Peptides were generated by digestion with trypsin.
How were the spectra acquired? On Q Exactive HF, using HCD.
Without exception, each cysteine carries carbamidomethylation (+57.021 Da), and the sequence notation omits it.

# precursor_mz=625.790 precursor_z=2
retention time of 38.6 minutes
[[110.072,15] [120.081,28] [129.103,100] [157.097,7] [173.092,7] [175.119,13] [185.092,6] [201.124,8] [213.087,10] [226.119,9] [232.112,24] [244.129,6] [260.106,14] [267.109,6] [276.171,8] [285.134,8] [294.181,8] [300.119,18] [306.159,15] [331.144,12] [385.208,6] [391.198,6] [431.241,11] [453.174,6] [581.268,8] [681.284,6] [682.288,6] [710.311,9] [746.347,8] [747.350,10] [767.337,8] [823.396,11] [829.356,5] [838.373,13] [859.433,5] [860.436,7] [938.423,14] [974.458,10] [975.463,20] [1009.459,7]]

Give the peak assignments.
y(1) +R (175.119) | y(2) +M (306.159) | y(7) (767.337) | y(8) +A (838.373) | b(2) +SP (185.092) | b(3) +D (300.119) | a(2) (157.097)

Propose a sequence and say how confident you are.
SPDIASASTDMR
Est. probability: 99%

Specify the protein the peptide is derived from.
Cordon-bleu protein-like 1 (Cobll1, Q3UMF0), residues 521 to 532.

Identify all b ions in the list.
b2 and b3.

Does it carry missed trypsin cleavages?
Count: 0.